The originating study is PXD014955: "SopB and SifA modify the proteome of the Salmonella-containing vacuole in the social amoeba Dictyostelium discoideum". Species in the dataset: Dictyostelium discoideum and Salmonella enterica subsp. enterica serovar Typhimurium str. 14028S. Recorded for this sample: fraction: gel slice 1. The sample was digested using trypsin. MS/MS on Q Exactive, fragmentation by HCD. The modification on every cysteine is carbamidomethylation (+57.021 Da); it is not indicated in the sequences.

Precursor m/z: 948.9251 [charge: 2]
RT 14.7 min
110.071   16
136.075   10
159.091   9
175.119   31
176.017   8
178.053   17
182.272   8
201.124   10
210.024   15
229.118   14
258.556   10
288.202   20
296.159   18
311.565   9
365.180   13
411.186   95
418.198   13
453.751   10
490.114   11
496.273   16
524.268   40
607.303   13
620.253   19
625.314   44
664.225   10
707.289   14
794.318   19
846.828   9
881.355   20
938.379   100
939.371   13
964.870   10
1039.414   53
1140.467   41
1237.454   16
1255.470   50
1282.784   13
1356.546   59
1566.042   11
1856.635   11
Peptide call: QALDLTDTTGSSSSDQDR
Estimated probability: 99%
PTMs: none
Chemical formula: C73H121N23O36
Calculated monoisotopic mass: 1895.8345 Da
Precursor mass error: +0.6 ppm
Bonds covered: 11 of 17
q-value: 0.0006
From protein: Dynein heavy chain, cytoplasmic (dhcA, P34036)
Organism: Dictyostelium discoideum
Order not fixed by the main ion series: Q1-L5, S14-D15, Q16-D17
Matched peaks:
175.119,y1
418.198,y3
620.253,y5
707.289,y6
794.318,y7
881.355,y8
938.379,y9
1039.414,y10
1140.467,y11
1255.470,y12
1356.546,y13
296.159,b3-17
411.186,b4-17
524.268,b5-17
625.314,b6-17
201.124,internal LD-28
229.118,internal LD